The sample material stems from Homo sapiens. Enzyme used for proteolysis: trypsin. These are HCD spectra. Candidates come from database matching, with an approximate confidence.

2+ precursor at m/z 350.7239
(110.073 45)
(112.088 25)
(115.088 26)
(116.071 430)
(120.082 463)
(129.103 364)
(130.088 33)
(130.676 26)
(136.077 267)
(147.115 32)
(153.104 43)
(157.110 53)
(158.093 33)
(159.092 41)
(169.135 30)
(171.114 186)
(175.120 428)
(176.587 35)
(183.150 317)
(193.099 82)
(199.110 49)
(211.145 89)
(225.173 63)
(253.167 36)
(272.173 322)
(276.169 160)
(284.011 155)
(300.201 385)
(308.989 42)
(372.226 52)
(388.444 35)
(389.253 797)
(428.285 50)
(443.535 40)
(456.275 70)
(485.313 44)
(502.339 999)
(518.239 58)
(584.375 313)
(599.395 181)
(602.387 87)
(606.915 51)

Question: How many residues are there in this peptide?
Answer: Its length is 6 residues.

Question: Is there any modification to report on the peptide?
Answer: Modifications to report: none.

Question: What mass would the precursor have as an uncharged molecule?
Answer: Neutral mass: 699.433 Da; formula: (m/z − 1.00728) × 2.

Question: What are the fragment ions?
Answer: 175.120 y1 +R; 276.169 y2 +T; 389.253 y3 +L; 502.339 y4 +L; 599.395 y5 +P; 300.201 y5^2; 199.110 b2 +TP; 157.110 y1-H2O; 158.093 y1-NH3; 372.226 y3-NH3; 485.313 y4-NH3; 171.114 a2; 183.150 internal PL-CO; 211.145 internal PL; 112.088 Imm-R-NH3

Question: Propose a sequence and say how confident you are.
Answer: TPLLTR
Assignment confidence: 99%

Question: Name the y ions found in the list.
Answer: y1, y2, y3, y4 and y5.

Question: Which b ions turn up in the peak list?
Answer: b2.

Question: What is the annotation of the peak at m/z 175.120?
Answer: The peak at m/z 175.120 comes from y1, that is, the last residue (R), charge 1+.